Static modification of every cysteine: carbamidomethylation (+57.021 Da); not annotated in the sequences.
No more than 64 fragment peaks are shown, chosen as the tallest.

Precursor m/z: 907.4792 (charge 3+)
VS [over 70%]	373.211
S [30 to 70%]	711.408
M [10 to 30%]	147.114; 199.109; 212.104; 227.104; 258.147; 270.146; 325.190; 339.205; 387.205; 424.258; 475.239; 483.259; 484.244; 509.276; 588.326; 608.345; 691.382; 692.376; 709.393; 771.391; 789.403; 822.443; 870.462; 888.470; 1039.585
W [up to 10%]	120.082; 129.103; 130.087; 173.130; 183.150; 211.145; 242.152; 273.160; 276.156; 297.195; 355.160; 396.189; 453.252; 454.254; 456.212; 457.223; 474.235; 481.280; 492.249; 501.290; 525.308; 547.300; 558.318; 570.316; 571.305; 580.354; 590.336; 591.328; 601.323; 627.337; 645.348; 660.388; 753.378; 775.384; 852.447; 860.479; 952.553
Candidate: PSPNIVTPGEATTESSISLQPLQPEK (0.90)
Mods: none
Elemental formula: C118H194N30O43
Precursor error: +8.9 ppm
Matched intensity: 66%
Bonds covered: 10 of 25
Protein match: Izumo sperm-egg fusion protein 1 (IZUMO1, Q8IYV9)
Protein's organism: Homo sapiens
Precursor neutral mass: 2719.416 Da
Interpreted peaks:
373.21,y(3)
711.41,y(6)
709.39,b(7)
608.35,b(6)
339.21,int(LQP)
325.19,int(PNI)
509.28,b(5)
1039.59,y(9)
212.10,int(PN)
691.38,b(7)-18
822.44,y(7)-17
227.10,int(PE)
484.24,y(4)-17
147.11,y(1)
424.26,int(PNIV)
199.11,int(TP)
483.26,y(4)-18
258.15,y(2)-18
590.34,b(6)-18
396.19,b(4)
492.25,b(5)-17
211.15,int(PL)
183.15,int(PL-28)
952.55,y(8)
276.16,y(2)
129.10,y(1)-18
130.09,y(1)-17
580.35,a(6)
481.28,a(5)
242.15,int(LQ)
456.21,int(PGEAT)
525.31,int(PNIVT)

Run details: Species of origin: Homo sapiens. enzyme=trypsin. Fragmentation | HCD.